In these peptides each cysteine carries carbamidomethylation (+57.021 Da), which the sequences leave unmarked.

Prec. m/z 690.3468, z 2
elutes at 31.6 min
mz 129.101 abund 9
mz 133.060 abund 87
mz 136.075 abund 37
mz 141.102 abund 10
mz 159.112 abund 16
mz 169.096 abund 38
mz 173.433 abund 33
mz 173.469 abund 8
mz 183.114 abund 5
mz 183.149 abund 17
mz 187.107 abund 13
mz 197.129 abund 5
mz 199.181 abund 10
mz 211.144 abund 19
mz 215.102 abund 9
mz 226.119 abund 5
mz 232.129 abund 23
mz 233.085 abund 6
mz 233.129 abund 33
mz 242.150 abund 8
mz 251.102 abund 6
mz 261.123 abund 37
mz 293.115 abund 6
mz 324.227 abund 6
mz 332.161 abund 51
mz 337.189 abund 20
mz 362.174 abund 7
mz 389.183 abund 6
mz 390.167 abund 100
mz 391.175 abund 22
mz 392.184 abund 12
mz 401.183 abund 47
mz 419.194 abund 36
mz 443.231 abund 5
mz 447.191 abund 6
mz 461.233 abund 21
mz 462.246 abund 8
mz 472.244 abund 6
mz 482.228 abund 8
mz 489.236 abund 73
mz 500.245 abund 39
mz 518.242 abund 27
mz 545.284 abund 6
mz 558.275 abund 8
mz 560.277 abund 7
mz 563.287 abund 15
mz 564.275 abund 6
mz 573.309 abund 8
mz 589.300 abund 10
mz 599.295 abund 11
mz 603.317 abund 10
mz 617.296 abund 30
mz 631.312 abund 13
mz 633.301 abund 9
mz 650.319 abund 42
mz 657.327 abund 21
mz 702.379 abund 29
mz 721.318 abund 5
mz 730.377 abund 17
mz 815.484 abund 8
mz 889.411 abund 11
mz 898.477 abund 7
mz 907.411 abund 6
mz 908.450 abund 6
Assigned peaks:
133.060	y1 +N
232.129	y2 +V
482.228	y4 +YS
650.319	y6 +PA
242.150	b3 +AGI
631.312	b6 +PYE
730.377	b7 +V
898.477	b9 +PA
215.102	y2-NH3
603.317	a6
702.379	a7
332.161	internal-PAY
390.167	internal-PYE
392.184	internal-YEV
419.194	internal-PAYS
489.236	internal-PYEV
657.327	internal-PYEVPA
136.075	imm Y
Best candidate: AGIPYEVPAYSVN
Estimated probability: 99%
Runners-up: none
PTMs: none
Molecular formula: C64H94N14O20
Backbone bonds with an ion: 6 of 12
Protein: Acetyl-CoA C-acetyltransferase (atoB, D5RE94)
Location: 73-85
Organism: Fusobacterium nucleatum
Order not shown by the fragments: A1-I3, P4-E6, P8-A9, Y10-S11

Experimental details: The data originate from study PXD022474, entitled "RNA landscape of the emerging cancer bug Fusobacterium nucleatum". This sample is of Fusobacterium nucleatum subsp. nucleatum ATCC 23726 origin. Conditions of this sample: strain: ATCC 23726. Digestion enzyme: trypsin. The instrument in this experiment was Orbitrap Fusion; ions were fragmented by HCD.